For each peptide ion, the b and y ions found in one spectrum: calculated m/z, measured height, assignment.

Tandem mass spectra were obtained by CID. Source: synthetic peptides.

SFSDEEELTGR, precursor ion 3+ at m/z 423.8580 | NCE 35
223.640 6 y4(2+)
232.140 11 y2
235.108 100 b2
322.140 6 b3
333.188 28 y3
446.272 28 y4
518.233 72 y9(2+)
566.209 11 b5
575.315 11 y5
695.252 22 b6
824.294 17 b7

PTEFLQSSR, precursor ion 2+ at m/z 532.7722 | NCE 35
175.119 2 y1
199.108 21 b2
262.151 6 y2
328.150 16 b3
349.183 37 y3
475.219 23 b4
477.242 53 y4
484.246 4 y8(2+)
588.303 17 b5
590.326 46 y5
716.361 13 b6
737.394 67 y6
803.393 3 b7
866.437 100 y7
890.425 2 b8
967.484 34 y8

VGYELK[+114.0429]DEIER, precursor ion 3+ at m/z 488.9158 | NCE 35
157.097 5 b2
175.119 4 y1
304.162 15 y2
320.160 3 b3
331.161 5 y5(2+)
402.716 9 b6(2+)
417.246 30 y3
449.203 10 b4
452.230 30 y6(2+)
460.230 20 b7(2+)
508.772 23 y7(2+)
524.751 8 b8(2+)
546.288 15 y4
562.287 14 b5
573.293 11 y8(2+)
581.293 4 b9(2+)
645.814 7 b10(2+)
654.825 84 y9(2+)
661.315 40 y5
683.336 100 y10(2+)
804.425 4 b6

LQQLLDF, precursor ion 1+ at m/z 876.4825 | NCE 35
281.113 1 y2
370.208 22 b3
394.197 1 y3
483.293 34 b4
507.281 3 y4
596.377 90 b5
635.340 25 y5
711.404 100 b6
763.398 1 y6

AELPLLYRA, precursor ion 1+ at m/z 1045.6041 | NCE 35
409.219 1 y3
522.303 1 y4
524.308 4 b5
637.392 4 b6
732.440 6 y6
800.455 3 b7
845.524 100 y7
956.556 15 b8
974.567 42 y8

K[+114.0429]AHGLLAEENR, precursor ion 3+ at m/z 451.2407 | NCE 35
175.119 1 y1
226.124 1 b3(2+)
254.635 1 b4(2+)
274.127 4 y4(2+)
289.162 9 y2
309.646 23 y5(2+)
311.177 21 b5(2+)
314.182 4 b2
366.188 23 y6(2+)
367.719 100 b6(2+)
403.238 77 b7(2+)
418.204 44 y3
422.730 6 y7(2+)
467.759 24 b8(2+)
508.263 3 b4
519.770 7 y9(2+)
532.280 9 b9(2+)
547.247 68 y4
555.289 2 y10(2+)
589.302 3 b10(2+)
618.284 70 y5
621.347 25 b5
731.368 11 y6
734.431 20 b6
805.468 8 b7

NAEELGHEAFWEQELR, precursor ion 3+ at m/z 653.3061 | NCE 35
186.087 1 b2
273.156 2 y4(2+)
288.203 10 y2
315.130 4 b3
337.677 3 y5(2+)
417.246 13 y3
430.717 40 y6(2+)
440.693 3 b8(2+)
444.173 5 b4
476.212 15 b9(2+)
504.251 10 y7(2+)
539.769 2 y8(2+)
545.304 40 y4
549.746 10 b10(2+)
557.257 5 b5
604.291 2 y9(2+)
642.786 20 b11(2+)
672.820 2 y10(2+)
674.347 46 y5
701.331 21 y11(2+)
707.307 38 b12(2+)
757.873 19 y12(2+)
771.336 14 b13(2+)
822.394 39 y13(2+)
835.858 23 b14(2+)
860.426 35 y6
880.380 3 b8
886.916 100 y14(2+)
892.400 25 b15(2+)
922.434 5 y15(2+)
951.417 24 b9
1007.495 12 y7
1078.532 1 y8
1098.485 34 b10
1284.564 5 b11
1413.607 1 b12

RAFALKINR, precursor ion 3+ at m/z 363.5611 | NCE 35
175.119 7 y1
201.627 3 y3(2+)
228.146 1 b2
265.674 15 y4(2+)
289.162 24 y2
322.216 8 y5(2+)
344.219 7 b6(2+)
357.735 34 y6(2+)
375.214 5 b3
400.761 11 b7(2+)
402.246 100 y3
431.269 2 y7(2+)
446.251 43 b4
457.782 1 b8(2+)
466.787 6 y8(2+)
530.341 30 y4
559.335 63 b5
643.425 2 y5
687.430 6 b6

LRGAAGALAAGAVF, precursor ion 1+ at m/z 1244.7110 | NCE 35
398.251 1 b4
469.288 7 b5
535.287 12 y6
648.372 4 y7
710.431 2 b8
719.409 10 y8
781.468 15 b9
852.505 22 b10
909.526 16 b11
975.526 1 y12
980.564 46 b12
1079.632 100 b13
1131.627 10 y13